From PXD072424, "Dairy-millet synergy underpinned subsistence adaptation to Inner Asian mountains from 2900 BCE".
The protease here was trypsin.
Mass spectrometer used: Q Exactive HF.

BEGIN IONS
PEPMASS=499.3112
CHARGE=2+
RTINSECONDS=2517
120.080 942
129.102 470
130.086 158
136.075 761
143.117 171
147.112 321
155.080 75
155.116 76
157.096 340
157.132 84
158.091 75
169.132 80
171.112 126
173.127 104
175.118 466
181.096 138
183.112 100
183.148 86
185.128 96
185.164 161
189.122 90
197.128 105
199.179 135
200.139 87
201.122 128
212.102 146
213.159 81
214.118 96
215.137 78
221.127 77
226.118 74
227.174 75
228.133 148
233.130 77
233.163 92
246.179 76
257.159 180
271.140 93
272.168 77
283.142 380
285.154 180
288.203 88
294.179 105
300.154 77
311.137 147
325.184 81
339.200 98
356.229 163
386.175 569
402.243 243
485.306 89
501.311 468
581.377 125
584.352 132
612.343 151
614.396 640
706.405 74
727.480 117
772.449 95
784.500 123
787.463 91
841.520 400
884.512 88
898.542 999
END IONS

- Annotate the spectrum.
  175.118 -> y1 | 288.203 -> y2 | 402.243 -> y3 | 501.311 -> y4 | 614.396 -> y5 | 727.480 -> y6 | 784.500 -> y7 | 841.520 -> y8 | 898.542 -> y9 | 157.096 -> b2 | 214.118 -> b3 | 271.140 -> b4 | 158.091 -> y1-NH3 | 129.102 -> a2 | 228.133 -> int. GGL | 285.154 -> int. GGGL

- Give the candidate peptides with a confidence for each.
  VGGGLLVNLR
Posterior probability: 99%
Not ruled out: none in contention

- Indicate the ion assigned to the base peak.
  The peak at m/z 898.542 belongs to y9, i.e. the last 9 residues (GGGLLVNLR), charge 1+.

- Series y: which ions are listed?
  y1, y2, y3, y4, y5, y6, y7, y8 and y9.

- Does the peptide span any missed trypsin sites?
  The peptide contains none.